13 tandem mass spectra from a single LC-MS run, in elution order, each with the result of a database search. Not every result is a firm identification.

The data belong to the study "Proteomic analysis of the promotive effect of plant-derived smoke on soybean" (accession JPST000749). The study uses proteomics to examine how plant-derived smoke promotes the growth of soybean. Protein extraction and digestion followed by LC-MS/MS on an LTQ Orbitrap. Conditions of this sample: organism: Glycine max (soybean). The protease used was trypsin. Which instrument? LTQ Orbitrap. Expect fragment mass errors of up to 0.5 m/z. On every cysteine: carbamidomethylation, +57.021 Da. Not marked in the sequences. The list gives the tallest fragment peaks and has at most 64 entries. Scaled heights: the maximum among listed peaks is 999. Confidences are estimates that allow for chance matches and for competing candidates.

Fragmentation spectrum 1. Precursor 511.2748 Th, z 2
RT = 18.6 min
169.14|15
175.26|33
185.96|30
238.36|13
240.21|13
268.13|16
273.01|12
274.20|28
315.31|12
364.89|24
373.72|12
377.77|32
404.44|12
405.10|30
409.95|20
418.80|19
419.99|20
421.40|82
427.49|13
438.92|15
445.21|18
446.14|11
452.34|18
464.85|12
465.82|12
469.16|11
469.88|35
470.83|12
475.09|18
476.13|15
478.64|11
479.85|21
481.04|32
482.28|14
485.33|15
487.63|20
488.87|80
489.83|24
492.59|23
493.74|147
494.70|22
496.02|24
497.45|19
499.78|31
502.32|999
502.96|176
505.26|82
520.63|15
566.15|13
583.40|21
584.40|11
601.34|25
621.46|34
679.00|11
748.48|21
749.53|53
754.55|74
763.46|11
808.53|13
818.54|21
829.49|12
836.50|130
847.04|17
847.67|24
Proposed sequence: GQSQTVFVR
Match probability: 99%
Close rivals: none
Fragment ions: 175.26 -> y1 | 274.20 -> y2 | 421.40 -> y3 | 621.46 -> y5 | 749.53 -> y6 | 836.50 -> y7 | 601.34 -> b6 | 748.48 -> b7 | 818.54 -> y7-H2O | 583.40 -> b6-H2O

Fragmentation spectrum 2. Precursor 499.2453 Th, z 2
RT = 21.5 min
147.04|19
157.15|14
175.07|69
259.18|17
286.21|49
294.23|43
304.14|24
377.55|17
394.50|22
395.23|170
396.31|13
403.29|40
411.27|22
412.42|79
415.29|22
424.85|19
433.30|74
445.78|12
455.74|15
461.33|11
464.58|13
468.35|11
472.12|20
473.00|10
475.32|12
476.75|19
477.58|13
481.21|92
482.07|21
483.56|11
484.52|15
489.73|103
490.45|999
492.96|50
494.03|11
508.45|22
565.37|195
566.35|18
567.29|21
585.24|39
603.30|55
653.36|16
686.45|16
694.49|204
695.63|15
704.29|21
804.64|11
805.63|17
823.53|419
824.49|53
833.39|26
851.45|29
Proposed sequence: SSEEGLTFK
Match probability: 99%
Close rivals: none
Fragment ions: 294.23 -> y2 | 395.23 -> y3 | 508.45 -> y4 | 565.37 -> y5 | 694.49 -> y6 | 823.53 -> y7 | 412.42 -> y7++ | 175.07 -> b2 | 304.14 -> b3 | 433.30 -> b4 | 603.30 -> b6 | 704.29 -> b7 | 851.45 -> b8 | 403.29 -> y7-H2O++ | 286.21 -> b3-H2O | 415.29 -> b4-H2O | 585.24 -> b6-H2O | 833.39 -> b8-H2O | 490.45 -> precursor-H2O++ | 396.31 -> y3 13C | 566.35 -> y5 13C | 695.63 -> y6 13C | 824.49 -> y7 13C

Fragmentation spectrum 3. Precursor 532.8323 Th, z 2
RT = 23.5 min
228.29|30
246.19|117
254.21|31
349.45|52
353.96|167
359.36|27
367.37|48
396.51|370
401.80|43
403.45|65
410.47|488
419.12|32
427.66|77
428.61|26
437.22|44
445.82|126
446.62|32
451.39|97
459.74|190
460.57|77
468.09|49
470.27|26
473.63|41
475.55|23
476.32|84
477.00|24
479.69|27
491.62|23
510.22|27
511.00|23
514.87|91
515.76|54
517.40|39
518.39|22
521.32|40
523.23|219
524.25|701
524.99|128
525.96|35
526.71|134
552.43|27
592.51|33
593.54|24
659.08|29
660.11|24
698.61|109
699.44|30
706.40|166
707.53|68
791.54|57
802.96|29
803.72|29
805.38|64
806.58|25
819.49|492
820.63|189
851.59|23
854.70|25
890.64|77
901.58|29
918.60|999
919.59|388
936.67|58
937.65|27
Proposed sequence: LPRPQNLVK
Match probability: 90%
Close rivals: none
Fragment ions: 246.19 -> y2 | 359.36 -> y3 | 698.61 -> y6 | 476.32 -> y8++ | 367.37 -> b3 | 592.51 -> b5 | 706.40 -> b6 | 353.96 -> b6++ | 819.49 -> b7 | 410.47 -> b7++ | 918.60 -> b8 | 459.74 -> b8++ | 901.58 -> b8-NH3 | 791.54 -> a7 | 524.25 -> precursor-H2O++ | 699.44 -> y6 13C | 707.53 -> b6 13C | 820.63 -> b7 13C | 919.59 -> b8 13C

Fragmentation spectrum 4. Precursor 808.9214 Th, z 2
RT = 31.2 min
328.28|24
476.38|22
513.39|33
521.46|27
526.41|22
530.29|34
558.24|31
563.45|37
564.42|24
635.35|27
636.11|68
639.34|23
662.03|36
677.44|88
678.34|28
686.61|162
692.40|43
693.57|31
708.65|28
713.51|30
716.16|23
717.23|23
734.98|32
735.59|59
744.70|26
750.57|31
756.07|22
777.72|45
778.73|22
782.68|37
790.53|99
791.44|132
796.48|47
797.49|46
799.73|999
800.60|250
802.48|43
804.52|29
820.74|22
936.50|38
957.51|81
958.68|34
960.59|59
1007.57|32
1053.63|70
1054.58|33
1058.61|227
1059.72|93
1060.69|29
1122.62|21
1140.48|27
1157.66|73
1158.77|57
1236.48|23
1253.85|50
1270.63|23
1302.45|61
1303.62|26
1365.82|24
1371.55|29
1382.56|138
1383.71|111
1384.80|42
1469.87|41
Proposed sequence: none found

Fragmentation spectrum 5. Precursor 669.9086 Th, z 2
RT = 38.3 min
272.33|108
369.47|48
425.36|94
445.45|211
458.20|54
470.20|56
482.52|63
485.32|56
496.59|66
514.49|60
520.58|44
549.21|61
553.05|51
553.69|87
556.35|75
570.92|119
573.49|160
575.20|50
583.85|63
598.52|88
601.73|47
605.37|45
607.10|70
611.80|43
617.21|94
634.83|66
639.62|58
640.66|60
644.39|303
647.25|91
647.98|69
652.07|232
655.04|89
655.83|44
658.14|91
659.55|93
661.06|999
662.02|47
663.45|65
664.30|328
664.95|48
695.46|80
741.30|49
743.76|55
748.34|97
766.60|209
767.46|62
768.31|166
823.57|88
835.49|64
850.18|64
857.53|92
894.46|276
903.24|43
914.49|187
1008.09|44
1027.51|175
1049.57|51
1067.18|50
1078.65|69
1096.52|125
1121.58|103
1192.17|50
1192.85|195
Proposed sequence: VVILGGGVAGANLAK
Match probability: 99%
Close rivals: none
Fragment ions: 445.45 -> y4 | 573.49 -> y6 | 644.39 -> y7 | 857.53 -> y10 | 914.49 -> y11 | 1027.51 -> y12 | 514.49 -> y12++ | 570.92 -> y13++ | 425.36 -> b4 | 482.52 -> b5 | 695.46 -> b8 | 766.60 -> b9 | 823.57 -> b10 | 894.46 -> b11 | 1121.58 -> b13 | 1192.85 -> b14 | 556.35 -> y6-NH3 | 661.06 -> precursor-H2O++ | 767.46 -> b9 13C

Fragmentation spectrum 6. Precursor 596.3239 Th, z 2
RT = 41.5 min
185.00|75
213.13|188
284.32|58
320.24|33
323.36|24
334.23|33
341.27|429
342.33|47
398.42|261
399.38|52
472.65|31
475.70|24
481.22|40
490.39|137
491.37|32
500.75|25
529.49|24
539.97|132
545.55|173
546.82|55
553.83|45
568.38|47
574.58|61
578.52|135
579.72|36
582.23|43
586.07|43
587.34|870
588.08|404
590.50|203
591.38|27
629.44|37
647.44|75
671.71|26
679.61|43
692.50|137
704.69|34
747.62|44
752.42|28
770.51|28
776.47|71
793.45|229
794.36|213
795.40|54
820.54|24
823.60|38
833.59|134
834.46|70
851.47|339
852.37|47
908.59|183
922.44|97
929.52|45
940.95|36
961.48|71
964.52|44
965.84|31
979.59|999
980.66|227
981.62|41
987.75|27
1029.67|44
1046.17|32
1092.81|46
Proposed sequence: VLADTFFGPPK
Match probability: 99%
Close rivals: none
Fragment ions: 341.27 -> y3 | 398.42 -> y4 | 545.55 -> y5 | 692.50 -> y6 | 793.45 -> y7 | 908.59 -> y8 | 979.59 -> y9 | 490.39 -> y9++ | 1092.81 -> y10 | 213.13 -> b2 | 284.32 -> b3 | 647.44 -> b6 | 851.47 -> b8 | 323.36 -> y3-H2O | 961.48 -> y9-H2O | 629.44 -> b6-H2O | 833.59 -> b8-H2O | 587.34 -> precursor-H2O++ | 834.46 -> b8-H2O 13C | 852.37 -> b8 13C | 980.66 -> y9 13C

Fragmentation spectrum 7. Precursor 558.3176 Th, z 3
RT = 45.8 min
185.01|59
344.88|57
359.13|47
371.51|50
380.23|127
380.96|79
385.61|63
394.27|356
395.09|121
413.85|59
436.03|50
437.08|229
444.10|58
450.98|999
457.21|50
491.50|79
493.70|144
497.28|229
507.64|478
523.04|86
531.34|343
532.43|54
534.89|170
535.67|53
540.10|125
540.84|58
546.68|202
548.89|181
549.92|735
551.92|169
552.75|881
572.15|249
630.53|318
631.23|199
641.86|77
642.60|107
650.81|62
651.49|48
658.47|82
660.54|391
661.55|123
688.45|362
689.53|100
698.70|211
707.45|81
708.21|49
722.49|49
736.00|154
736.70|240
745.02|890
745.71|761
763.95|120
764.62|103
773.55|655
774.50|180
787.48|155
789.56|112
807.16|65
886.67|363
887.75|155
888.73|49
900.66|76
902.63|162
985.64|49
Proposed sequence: unassigned

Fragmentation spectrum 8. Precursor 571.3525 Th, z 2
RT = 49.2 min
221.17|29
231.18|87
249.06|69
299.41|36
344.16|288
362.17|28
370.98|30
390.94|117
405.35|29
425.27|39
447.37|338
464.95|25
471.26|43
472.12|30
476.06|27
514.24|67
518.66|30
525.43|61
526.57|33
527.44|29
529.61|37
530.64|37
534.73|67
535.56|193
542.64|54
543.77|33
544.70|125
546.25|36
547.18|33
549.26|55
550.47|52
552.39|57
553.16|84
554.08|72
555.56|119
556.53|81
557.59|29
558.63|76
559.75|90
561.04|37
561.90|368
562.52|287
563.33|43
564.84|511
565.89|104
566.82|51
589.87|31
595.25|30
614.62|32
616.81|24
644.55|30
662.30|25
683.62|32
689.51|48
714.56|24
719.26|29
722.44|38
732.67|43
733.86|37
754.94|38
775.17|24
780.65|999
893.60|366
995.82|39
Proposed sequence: FTLPPNLVLK
Match probability: 95%
Close rivals: none
Fragment ions: 683.62 -> y6 | 780.65 -> y7 | 390.94 -> y7++ | 893.60 -> y8 | 447.37 -> y8++ | 249.06 -> b2 | 362.17 -> b3 | 995.82 -> b9 | 231.18 -> b2-H2O | 344.16 -> b3-H2O | 221.17 -> a2 | 561.90 -> precursor-H2O++

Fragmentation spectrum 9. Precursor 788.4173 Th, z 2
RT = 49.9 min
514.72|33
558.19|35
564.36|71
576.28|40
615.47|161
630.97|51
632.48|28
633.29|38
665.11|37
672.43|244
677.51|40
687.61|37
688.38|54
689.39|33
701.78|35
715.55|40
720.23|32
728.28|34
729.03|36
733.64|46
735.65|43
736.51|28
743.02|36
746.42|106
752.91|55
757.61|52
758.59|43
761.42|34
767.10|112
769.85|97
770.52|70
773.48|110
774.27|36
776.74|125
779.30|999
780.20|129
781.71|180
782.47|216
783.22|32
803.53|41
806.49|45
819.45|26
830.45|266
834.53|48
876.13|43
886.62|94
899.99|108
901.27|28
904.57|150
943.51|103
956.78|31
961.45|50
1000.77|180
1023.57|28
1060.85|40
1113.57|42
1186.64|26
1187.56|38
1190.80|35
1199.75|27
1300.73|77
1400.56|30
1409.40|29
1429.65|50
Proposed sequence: SIDFIGLGTGPELEK
Match probability: 99%
Close rivals: none
Fragment ions: 615.47 -> y5 | 672.43 -> y6 | 773.48 -> y7 | 830.45 -> y8 | 1000.77 -> y10 | 1113.57 -> y11 | 630.97 -> y12++ | 688.38 -> y13++ | 576.28 -> b5 | 633.29 -> b6 | 746.42 -> b7 | 803.53 -> b8 | 904.57 -> b9 | 1187.56 -> b12 | 1300.73 -> b13 | 886.62 -> b9-H2O | 943.51 -> y9 or b10-H2O | 779.30 -> precursor-H2O++

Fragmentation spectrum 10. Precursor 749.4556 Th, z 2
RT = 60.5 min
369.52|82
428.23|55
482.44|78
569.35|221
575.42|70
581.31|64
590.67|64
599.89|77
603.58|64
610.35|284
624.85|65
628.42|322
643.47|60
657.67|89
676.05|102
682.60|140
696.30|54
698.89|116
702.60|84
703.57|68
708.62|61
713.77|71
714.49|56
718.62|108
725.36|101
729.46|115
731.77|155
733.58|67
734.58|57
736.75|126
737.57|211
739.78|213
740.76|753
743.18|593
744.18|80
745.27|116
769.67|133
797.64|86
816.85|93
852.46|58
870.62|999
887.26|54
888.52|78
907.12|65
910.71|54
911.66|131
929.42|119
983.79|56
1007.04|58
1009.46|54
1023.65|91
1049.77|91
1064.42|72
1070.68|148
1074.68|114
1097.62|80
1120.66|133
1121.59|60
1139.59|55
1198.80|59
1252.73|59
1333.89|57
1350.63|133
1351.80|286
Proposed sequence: WLQSITSLPILVK
Match probability: 99%
Close rivals: none
Fragment ions: 569.35 -> y5 | 682.60 -> y6 | 769.67 -> y7 | 870.62 -> y8 | 983.79 -> y9 | 1070.68 -> y10 | 1198.80 -> y11 | 599.89 -> y11++ | 428.23 -> b3 | 628.42 -> b5 | 729.46 -> b6 | 929.42 -> b8 | 1139.59 -> b10 | 1252.73 -> b11 | 1351.80 -> b12 | 610.35 -> b5-H2O | 1333.89 -> b12-H2O | 740.76 -> precursor-H2O++

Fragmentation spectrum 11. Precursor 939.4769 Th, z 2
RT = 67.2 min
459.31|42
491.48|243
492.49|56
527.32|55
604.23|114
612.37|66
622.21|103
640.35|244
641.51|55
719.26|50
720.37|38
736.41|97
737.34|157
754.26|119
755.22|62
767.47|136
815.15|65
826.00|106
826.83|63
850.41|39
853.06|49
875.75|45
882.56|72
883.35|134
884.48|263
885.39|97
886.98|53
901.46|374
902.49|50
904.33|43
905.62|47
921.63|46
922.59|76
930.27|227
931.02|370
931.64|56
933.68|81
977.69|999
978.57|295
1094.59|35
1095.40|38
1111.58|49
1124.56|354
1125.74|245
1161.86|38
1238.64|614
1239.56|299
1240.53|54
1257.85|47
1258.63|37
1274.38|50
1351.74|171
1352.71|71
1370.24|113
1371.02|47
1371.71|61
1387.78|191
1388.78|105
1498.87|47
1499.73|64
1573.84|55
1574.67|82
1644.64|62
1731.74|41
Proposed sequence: YSEFINFPIYIWASK
Match probability: 75%
Close rivals: YSEFINFPIYLWASK 25%
The I/L forms fit the peaks equally well.
Fragment ions (first sequence): 491.48 -> y4 | 604.23 -> y5 | 767.47 -> y6 | 977.69 -> y8 | 1124.56 -> y9 | 1238.64 -> y10 | 1351.74 -> y11 | 1498.87 -> y12 | 527.32 -> b4 | 640.35 -> b5 | 754.26 -> b6 | 901.46 -> b7 | 1111.58 -> b9 | 1387.78 -> b11 | 1573.84 -> b12 | 1731.74 -> b14 | 622.21 -> b5-H2O | 736.41 -> b6-H2O | 737.34 -> b6-NH3 | 883.35 -> b7-H2O | 884.48 -> b7-NH3 | 1094.59 -> b9-NH3 | 612.37 -> a5 | 930.27 -> precursor-H2O++ | 492.49 -> y4 13C | 641.51 -> b5 13C | 755.22 -> b6 13C | 885.39 -> b7-NH3 13C | 902.49 -> b7 13C | 978.57 -> y8 13C | 1125.74 -> y9 13C | 1239.56 -> y10 13C | 1352.71 -> y11 13C | 1388.78 -> b11 13C

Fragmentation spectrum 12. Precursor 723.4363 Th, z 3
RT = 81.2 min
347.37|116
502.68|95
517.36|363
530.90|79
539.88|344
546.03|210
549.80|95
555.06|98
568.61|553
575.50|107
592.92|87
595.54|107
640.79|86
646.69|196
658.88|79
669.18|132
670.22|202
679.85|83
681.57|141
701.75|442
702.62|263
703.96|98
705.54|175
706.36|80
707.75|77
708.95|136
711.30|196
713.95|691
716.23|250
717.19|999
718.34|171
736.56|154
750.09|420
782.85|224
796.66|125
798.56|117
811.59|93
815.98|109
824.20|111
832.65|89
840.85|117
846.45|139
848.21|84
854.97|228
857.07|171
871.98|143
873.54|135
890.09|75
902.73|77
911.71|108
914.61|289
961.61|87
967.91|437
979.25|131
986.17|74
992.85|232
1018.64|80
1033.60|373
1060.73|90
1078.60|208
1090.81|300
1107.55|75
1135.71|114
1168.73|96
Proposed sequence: no confident match

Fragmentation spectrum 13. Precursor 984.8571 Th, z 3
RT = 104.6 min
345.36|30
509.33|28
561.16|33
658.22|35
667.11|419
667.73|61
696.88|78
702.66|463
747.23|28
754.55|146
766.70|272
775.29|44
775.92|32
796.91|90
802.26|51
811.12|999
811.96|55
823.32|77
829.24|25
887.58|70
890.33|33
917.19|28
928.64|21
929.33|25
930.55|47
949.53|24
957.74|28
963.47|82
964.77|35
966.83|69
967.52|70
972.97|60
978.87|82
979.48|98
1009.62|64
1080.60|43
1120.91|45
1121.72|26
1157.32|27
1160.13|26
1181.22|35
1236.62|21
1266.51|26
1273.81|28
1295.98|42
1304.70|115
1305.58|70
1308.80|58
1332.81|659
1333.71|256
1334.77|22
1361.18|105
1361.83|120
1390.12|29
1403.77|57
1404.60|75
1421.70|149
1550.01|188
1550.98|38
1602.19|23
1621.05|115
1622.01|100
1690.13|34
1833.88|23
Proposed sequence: VLEMMHLLLDILQAPDPSTLETFLGR
Match probability: 45%
Close rivals: VLEMMHLLLDLLQAPDPSTLETFLGR 45%
The I/L forms fit the peaks equally well.
Fragment ions (first sequence): 345.36 -> y3 | 1120.91 -> y10 | 561.16 -> y10++ | 1332.81 -> y12 | 667.11 -> y12++ | 1403.77 -> y13 | 702.66 -> y13++ | 823.32 -> y15++ | 967.52 -> b8 | 1080.60 -> b9 | 1308.80 -> b11 | 1421.70 -> b12 | 1550.01 -> b13 | 1621.05 -> b14 | 811.12 -> b14++ | 917.19 -> b16++ | 1304.70 -> b23++ | 1361.18 -> b24++ | 1390.12 -> b25++ | 949.53 -> b8-H2O | 766.70 -> y14++ or b13-H2O++ | 978.87 -> precursor-H2O+++ | 1121.72 -> y10 13C | 1333.71 -> y12 13C | 1550.98 -> b13 13C | 1622.01 -> b14 13C